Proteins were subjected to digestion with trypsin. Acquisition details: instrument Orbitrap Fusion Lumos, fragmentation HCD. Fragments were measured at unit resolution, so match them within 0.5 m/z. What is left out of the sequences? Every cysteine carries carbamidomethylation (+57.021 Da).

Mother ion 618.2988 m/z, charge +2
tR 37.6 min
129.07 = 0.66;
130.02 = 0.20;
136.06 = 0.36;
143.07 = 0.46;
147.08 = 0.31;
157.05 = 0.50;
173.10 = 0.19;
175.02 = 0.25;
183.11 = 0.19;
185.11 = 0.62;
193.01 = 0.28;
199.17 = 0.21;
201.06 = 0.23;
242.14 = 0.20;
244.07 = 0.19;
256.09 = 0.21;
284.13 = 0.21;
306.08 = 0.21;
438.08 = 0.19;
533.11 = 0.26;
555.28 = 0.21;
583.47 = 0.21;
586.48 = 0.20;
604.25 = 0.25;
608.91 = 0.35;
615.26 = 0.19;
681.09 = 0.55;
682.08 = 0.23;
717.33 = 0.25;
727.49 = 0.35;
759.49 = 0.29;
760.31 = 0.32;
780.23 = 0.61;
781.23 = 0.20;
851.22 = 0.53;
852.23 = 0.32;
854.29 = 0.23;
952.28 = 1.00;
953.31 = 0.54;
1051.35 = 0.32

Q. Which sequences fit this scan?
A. ALVTAVCEGCR (99%)

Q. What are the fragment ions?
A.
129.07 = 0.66 [none];
130.02 = 0.20 [none];
136.06 = 0.36 [none];
143.07 = 0.46 [none];
147.08 = 0.31 [none];
157.05 = 0.50 [a_2];
173.10 = 0.19 [none];
175.02 = 0.25 [y_1];
183.11 = 0.19 [none];
185.11 = 0.62 [b_2];
193.01 = 0.28 [none];
199.17 = 0.21 [none];
201.06 = 0.23 [none];
242.14 = 0.20 [none];
244.07 = 0.19 [none];
256.09 = 0.21 [a_3];
284.13 = 0.21 [b_3];
306.08 = 0.21 [none];
438.08 = 0.19 [b_5-H2O];
533.11 = 0.26 [none];
555.28 = 0.21 [b_6];
583.47 = 0.21 [none];
586.48 = 0.20 [none];
604.25 = 0.25 [none];
608.91 = 0.35 [precursor-H2O²⁺];
615.26 = 0.19 [none];
681.09 = 0.55 [y_5];
682.08 = 0.23 [y_5+i];
717.33 = 0.25 [none];
727.49 = 0.35 [none];
759.49 = 0.29 [none];
760.31 = 0.32 [none];
780.23 = 0.61 [y_6];
781.23 = 0.20 [y_6+i];
851.22 = 0.53 [y_7];
852.23 = 0.32 [y_7+i];
854.29 = 0.23 [none];
952.28 = 1.00 [y_8];
953.31 = 0.54 [y_8+i];
1051.35 = 0.32 [y_9]